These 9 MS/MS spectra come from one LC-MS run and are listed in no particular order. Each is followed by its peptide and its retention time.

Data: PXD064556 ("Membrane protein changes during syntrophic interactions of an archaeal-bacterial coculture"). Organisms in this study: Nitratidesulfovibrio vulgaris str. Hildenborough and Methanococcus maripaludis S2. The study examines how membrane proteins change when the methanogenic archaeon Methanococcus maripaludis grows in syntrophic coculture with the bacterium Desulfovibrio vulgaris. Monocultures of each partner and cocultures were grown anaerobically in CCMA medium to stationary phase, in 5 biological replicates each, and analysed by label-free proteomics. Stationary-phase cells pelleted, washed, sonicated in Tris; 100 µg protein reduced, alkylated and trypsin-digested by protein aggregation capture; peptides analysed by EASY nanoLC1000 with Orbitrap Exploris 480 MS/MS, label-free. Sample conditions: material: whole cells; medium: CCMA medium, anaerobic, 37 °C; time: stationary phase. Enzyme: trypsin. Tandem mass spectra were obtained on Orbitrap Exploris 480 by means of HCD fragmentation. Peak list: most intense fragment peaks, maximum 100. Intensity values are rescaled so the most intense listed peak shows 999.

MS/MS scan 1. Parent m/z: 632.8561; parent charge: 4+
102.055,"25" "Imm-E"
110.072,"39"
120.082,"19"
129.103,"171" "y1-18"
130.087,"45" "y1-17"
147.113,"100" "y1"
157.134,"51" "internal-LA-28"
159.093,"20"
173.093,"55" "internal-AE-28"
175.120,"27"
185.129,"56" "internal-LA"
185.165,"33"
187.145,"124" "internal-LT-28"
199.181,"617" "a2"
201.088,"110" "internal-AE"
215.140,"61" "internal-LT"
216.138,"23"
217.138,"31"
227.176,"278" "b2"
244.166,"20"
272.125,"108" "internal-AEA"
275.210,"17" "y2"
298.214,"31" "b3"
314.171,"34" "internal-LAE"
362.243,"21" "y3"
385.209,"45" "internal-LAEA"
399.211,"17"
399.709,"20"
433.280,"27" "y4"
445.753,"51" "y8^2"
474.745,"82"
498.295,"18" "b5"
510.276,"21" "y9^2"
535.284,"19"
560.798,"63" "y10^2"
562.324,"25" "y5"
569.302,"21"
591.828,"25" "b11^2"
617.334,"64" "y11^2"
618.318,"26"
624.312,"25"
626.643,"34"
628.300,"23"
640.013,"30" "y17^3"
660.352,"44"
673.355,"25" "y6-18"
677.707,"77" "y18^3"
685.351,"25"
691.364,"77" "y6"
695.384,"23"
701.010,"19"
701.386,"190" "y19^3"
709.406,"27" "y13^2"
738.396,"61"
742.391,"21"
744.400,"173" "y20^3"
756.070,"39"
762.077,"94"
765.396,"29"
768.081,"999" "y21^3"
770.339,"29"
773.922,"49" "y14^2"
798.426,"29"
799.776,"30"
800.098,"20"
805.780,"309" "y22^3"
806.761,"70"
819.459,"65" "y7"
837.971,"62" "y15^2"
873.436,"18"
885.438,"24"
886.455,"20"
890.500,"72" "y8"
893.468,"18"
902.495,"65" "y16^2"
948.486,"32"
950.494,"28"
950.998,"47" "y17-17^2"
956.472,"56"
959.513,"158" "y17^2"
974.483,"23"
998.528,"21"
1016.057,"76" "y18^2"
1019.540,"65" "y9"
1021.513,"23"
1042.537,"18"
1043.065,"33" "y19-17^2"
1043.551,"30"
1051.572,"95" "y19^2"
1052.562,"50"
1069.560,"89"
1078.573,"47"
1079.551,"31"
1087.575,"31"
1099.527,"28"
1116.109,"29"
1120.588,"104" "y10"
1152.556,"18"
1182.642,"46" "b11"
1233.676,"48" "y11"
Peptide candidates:
  ILAEALNEKEAILTEAKEEASKK [0.99]
Retention time: 27.4 min

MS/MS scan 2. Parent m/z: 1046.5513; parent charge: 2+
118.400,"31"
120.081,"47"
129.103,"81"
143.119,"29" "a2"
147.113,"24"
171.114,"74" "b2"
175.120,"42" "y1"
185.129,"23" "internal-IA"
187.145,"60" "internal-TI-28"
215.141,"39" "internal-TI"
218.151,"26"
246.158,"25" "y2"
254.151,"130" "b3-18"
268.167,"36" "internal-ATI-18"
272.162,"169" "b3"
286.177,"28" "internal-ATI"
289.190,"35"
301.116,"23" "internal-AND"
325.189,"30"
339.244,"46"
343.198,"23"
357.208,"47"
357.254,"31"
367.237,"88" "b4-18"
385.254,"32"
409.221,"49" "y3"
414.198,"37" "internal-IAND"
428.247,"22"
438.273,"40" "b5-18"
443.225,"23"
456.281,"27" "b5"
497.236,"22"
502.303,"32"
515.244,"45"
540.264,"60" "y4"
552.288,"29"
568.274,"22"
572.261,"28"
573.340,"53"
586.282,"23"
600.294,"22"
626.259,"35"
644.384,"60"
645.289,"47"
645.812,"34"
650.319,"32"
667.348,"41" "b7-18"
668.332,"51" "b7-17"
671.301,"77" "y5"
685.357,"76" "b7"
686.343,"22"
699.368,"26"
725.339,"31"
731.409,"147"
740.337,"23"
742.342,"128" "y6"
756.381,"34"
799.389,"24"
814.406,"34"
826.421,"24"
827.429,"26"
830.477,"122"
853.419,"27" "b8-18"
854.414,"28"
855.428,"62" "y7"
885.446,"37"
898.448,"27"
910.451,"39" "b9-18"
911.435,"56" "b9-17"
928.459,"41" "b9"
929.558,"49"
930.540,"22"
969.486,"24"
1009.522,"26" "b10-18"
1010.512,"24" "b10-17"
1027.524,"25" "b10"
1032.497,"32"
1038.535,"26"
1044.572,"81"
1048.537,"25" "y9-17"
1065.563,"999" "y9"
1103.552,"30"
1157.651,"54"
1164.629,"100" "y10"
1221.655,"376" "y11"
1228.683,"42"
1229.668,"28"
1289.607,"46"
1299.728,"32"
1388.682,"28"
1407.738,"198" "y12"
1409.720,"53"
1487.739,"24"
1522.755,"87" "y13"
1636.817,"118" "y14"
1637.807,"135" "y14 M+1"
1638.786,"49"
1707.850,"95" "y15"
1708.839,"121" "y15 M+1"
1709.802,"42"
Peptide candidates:
  VATIANDWGVPLLAMMYAR [0.99]
Retention time: 55.4 min

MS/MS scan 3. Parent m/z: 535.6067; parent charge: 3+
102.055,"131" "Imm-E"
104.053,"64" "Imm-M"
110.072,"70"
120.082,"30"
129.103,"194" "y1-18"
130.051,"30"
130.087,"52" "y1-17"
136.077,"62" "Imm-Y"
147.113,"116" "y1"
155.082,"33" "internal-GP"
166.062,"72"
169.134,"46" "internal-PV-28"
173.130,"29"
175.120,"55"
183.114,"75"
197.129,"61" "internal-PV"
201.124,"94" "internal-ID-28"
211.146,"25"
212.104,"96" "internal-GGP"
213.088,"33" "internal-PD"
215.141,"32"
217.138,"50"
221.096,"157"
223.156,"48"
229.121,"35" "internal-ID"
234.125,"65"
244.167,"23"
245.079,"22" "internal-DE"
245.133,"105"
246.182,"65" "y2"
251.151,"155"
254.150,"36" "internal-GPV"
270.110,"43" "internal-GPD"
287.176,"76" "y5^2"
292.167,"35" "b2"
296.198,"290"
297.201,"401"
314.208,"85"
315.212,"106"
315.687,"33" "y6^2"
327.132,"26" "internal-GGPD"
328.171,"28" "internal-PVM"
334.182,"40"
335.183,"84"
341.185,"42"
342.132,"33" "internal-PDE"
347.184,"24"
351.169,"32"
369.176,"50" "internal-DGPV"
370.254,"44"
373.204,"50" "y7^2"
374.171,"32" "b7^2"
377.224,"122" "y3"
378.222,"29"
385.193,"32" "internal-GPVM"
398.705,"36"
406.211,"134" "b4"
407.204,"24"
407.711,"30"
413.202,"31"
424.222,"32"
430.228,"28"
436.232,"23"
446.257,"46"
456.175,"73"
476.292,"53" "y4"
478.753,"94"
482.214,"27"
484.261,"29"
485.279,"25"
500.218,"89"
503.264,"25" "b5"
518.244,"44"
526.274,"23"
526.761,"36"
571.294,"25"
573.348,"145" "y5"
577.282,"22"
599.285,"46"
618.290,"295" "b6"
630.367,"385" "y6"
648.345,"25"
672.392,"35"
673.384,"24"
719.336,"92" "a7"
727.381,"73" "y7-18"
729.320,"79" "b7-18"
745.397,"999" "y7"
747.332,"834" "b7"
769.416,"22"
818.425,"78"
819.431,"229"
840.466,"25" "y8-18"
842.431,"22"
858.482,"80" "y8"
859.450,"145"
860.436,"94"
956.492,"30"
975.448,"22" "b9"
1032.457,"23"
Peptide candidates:
  KYGGPDEIDGPVMVK [0.99]
Retention time: 21.2 min

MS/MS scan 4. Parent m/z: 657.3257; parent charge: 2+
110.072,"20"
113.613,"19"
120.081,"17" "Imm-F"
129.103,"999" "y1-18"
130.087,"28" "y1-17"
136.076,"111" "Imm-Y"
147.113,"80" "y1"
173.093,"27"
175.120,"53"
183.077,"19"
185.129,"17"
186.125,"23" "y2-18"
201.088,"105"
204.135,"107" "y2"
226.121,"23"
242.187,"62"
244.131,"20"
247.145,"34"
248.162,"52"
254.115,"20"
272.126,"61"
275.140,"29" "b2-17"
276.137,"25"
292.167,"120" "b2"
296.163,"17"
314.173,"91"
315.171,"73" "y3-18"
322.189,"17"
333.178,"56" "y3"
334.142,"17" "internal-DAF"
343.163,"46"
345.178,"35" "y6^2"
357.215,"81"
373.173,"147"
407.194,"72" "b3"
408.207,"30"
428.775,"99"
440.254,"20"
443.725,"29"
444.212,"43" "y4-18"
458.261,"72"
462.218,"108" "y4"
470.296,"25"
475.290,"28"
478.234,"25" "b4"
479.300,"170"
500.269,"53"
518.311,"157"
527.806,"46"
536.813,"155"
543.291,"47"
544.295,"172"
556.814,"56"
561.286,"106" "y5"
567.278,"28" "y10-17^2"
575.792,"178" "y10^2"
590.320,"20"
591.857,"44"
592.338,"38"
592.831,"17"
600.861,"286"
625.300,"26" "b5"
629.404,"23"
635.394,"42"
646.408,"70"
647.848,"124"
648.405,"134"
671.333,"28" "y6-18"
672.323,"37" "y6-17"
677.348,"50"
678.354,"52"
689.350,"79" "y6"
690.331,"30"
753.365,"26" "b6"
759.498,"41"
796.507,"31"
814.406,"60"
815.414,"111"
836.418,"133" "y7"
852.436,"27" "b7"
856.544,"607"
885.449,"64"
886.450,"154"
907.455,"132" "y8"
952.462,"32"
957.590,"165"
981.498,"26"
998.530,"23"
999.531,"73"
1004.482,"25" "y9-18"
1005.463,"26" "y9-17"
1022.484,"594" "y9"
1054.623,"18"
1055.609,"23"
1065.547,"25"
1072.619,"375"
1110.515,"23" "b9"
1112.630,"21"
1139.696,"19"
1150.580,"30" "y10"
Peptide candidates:
  YKDAFQVEEGK [0.99]
Looks chimeric with: IKDTPIKPVFR, charge 2, m/z 657.40; its peaks: y1 175.12, b2 242.19, y2 322.19, b3 357.22, b4 458.26, y4 518.31, y5 646.41, y7 856.54, y8 957.59, y9 1072.62
Retention time: 15.7 min

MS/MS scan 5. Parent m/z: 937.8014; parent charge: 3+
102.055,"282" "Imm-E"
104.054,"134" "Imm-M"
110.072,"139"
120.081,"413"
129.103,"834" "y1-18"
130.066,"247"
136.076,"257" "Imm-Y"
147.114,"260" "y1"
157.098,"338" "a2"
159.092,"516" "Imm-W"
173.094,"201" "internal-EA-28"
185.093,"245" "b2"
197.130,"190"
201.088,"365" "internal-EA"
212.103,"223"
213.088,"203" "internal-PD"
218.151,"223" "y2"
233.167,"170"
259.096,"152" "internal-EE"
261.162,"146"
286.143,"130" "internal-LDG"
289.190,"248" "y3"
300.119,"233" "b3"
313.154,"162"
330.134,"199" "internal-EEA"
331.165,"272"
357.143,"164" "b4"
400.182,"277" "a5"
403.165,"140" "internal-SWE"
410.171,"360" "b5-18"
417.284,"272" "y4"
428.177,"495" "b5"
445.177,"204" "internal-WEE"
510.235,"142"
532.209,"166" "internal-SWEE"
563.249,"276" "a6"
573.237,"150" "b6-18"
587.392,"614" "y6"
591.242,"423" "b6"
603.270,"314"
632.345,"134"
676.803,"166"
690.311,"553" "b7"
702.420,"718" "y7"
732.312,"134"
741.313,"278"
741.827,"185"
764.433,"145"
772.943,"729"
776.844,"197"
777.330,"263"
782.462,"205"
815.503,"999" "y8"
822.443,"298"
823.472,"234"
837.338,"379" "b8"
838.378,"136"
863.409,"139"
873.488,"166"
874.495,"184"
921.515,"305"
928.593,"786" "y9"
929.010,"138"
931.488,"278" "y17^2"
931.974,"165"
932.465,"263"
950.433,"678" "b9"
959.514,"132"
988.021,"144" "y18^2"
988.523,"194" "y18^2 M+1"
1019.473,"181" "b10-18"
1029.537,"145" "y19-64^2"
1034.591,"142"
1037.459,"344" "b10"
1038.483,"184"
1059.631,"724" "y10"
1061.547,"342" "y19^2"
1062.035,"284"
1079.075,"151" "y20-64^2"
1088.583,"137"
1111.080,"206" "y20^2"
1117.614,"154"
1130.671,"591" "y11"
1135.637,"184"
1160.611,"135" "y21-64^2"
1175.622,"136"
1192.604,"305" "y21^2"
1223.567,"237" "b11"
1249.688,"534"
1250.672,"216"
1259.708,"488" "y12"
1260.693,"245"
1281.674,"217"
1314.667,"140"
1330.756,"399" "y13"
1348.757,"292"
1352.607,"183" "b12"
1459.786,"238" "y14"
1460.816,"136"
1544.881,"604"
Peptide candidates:
  SPDGAYVM(ox)ISWEEAEAMLLDGLKAAK [0.98]
Retention time: 54.6 min

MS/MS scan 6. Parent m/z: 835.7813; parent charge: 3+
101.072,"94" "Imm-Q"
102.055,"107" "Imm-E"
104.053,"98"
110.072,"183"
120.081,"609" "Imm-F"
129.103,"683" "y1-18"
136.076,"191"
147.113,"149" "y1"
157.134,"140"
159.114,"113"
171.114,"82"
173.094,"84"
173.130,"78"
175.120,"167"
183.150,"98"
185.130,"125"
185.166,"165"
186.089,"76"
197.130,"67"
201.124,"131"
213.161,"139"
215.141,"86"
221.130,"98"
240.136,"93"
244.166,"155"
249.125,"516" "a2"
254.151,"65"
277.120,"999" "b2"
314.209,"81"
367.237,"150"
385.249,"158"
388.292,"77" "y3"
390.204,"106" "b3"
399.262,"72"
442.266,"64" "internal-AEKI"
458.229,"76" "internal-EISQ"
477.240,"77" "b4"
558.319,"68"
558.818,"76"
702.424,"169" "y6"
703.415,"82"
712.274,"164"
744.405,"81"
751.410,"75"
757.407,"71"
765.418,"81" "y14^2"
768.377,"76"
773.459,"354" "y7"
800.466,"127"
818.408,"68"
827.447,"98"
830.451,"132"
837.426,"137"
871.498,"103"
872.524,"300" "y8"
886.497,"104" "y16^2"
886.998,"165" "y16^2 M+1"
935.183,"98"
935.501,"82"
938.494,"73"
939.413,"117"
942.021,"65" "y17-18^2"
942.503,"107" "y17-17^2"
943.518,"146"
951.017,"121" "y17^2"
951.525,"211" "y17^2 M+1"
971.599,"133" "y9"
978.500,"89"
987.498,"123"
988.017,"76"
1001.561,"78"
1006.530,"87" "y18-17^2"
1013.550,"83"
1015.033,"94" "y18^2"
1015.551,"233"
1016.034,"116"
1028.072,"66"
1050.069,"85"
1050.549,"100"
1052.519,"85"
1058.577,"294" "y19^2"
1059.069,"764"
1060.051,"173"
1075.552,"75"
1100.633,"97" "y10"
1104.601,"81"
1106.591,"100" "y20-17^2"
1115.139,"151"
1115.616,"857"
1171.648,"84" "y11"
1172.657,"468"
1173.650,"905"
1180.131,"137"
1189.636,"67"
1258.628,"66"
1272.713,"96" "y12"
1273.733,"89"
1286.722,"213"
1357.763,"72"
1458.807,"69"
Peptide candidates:
  FEISQELEEKTAEVVANAEKIK [0.99]
Retention time: 41.1 min

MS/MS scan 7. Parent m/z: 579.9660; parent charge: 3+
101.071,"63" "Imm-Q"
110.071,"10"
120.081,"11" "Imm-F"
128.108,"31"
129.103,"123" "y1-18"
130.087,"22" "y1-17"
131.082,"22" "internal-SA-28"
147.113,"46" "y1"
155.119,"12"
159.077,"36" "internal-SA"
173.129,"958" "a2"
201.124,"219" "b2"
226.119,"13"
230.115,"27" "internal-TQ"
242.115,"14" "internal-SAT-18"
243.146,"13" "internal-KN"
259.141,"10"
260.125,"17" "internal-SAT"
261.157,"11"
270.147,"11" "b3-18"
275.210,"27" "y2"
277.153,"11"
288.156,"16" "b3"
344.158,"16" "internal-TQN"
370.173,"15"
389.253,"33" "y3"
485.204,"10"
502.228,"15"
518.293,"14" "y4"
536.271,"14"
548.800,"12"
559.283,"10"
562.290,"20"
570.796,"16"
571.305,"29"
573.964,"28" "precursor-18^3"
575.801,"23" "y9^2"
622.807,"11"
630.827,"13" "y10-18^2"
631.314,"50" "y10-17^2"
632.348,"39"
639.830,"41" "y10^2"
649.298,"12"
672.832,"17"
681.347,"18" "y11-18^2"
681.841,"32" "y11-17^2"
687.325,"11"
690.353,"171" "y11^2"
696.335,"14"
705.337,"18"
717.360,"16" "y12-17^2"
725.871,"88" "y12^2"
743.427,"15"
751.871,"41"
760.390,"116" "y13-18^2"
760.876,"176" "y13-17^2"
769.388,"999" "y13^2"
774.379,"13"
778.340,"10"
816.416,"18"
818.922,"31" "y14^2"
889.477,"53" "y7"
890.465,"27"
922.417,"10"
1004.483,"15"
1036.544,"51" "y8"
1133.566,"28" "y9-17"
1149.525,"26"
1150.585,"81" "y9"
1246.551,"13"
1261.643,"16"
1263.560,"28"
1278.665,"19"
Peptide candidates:
  TVSATQNFEKNENKK [0.99]
Retention time: 8.7 min

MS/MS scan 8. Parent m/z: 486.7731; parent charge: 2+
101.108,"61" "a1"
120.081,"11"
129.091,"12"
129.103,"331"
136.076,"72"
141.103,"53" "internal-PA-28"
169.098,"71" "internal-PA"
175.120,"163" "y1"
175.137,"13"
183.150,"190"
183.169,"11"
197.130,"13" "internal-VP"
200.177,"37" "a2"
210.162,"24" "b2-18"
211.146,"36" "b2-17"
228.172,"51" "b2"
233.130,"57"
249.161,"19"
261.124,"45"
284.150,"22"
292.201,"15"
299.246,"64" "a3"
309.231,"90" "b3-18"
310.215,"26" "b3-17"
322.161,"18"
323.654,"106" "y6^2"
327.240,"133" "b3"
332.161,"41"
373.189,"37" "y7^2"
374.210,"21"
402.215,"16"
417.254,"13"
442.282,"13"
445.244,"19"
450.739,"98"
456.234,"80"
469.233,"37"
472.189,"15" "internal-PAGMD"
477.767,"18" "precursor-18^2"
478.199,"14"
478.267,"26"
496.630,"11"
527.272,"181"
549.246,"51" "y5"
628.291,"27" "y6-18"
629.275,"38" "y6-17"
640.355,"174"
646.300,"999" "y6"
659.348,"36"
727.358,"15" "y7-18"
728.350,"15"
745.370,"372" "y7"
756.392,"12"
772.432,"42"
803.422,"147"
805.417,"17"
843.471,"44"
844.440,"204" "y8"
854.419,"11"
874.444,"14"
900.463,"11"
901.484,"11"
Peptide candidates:
  KVVPAGMDR [0.99]
Retention time: 9.3 min

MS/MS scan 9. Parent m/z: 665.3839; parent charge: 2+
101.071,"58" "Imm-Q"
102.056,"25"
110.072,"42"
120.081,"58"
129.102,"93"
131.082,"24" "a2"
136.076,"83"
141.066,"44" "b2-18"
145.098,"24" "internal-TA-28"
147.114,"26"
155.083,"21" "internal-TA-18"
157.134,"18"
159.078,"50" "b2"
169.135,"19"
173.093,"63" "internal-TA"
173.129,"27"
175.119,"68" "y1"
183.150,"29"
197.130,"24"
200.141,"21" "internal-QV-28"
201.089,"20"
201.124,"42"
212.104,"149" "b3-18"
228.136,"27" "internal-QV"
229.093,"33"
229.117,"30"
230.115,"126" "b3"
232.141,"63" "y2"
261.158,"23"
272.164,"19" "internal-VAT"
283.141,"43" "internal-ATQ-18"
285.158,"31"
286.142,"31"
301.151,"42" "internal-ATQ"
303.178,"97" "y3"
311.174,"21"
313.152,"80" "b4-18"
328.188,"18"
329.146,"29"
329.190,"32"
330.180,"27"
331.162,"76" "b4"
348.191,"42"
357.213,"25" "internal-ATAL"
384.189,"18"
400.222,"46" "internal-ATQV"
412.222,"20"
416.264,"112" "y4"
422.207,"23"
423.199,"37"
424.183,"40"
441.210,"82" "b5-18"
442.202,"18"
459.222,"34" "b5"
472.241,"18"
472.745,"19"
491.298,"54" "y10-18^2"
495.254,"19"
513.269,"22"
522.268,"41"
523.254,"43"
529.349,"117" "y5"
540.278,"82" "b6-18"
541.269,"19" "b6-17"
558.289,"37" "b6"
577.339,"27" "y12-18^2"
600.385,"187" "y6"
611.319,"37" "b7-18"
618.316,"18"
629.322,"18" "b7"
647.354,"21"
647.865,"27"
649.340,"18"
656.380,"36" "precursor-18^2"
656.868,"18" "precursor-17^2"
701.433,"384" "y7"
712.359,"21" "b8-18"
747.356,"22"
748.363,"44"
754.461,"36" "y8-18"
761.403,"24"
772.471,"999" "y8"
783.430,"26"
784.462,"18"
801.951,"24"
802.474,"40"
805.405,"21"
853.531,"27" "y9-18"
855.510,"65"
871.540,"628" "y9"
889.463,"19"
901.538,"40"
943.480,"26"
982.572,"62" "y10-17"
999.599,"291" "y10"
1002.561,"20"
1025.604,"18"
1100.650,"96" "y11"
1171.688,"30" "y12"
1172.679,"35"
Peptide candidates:
  GTATQVATALLAGR [0.99]
Looks chimeric with: AEQVVEILVSGGK, charge 2, m/z 664.88; its peaks: y1 147.11, b2 201.09, y3 261.16, b3 329.15, y4 348.19, y8 802.47, y9 901.54
Retention time: 32.4 min